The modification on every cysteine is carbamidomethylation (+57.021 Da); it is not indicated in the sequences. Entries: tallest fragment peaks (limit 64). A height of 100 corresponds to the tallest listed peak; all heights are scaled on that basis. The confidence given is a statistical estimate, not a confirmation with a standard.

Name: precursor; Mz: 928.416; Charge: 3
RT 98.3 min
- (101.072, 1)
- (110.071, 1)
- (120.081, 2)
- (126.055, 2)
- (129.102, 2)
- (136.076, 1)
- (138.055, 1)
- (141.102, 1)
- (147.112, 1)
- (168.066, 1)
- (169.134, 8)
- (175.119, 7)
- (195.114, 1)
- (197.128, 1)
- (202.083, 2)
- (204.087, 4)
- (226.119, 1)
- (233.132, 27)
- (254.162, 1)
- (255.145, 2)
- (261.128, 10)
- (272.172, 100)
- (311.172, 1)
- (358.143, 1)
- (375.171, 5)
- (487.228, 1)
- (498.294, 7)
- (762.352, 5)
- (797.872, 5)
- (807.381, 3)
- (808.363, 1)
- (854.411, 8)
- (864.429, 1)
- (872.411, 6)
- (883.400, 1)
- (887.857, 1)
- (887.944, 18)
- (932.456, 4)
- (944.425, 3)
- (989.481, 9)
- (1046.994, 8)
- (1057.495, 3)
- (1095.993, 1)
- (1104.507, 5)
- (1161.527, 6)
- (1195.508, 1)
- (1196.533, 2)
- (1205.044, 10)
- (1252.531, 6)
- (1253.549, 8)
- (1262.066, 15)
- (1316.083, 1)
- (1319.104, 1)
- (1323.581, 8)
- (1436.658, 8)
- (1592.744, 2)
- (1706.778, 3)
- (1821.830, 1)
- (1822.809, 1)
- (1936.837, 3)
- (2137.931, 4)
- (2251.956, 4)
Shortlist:
1) M[Oxidation]INSNDDNGVLAGNWSGTYTGGRDPR [fairly high, 90%]
Modified residues: oxidation on M1; Chemical formula: C114H175N37O43S; Monoisotopic mass: 2782.2365 Da; Matched intensity: 67%; Bond coverage: 12 of 25; Organism: Homo sapiens; Observed mass: 2782.226 Da; Stretches of unproven order: M1-I2, G9-V10, G13-D24
Explained peaks:
175.119  y1+
272.172  y2+
762.352  y14++
797.872  y15++
854.411  y16++
932.456  y18++
989.481  y19++
1046.994  y20++
1104.507  y21++
1161.527  y22++
1205.044  y23++
1262.066  y24++
261.128  b2+
375.171  b3+
254.162  y2-H2O+
255.145  y2-NH3+
1095.993  y21-NH3++
1196.533  y23-NH3++
1253.549  y24-NH3++
197.128  b2-CH4SO+
311.172  b3-CH4SO+
358.143  b3-NH3+
233.132  a2+
202.083  internal NS
136.076  imm. Y

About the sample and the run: The sample is from Homo sapiens. Saliva lysed in guanidine/TCEP/chloroacetamide, heated, sonicated, digested with LysC and trypsin, C18 Sep-Pak desalted; 2 h nano-LC on 50 cm C18 column, Q Exactive HF, positive mode, top12 DDA HCD. Conditions of this sample: material: stimulated saliva; extract: LysC and trypsin digest; method: nano-LC C18 reversed phase, Q Exactive HF, top12 DDA HCD. Precursors were fragmented using HCD.